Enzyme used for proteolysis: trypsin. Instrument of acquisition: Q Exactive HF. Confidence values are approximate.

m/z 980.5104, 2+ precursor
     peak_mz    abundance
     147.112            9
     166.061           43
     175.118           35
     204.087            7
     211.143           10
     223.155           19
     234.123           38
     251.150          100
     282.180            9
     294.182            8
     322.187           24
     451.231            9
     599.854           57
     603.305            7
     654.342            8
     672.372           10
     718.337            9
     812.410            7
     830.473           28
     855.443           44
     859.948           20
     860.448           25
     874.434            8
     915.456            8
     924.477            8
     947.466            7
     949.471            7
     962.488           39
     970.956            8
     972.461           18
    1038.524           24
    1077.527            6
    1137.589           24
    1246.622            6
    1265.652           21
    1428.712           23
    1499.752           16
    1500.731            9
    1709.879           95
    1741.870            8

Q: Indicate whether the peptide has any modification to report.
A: Negative.

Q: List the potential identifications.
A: IHPLAYQVQQQSATTFK
Posterior probability: 90%

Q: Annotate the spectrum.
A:
147.11,y1
211.14,internal-PL
223.16,a2
251.15,b2
282.18,internal-PLA
294.18,y2
654.34,y6
672.37,internal-PLAYQV
855.44,y15^2
915.46,y16-NH3^2
1038.52,y9
1137.59,y10
1265.65,y11
1428.71,y12
1499.75,y13
1709.88,y15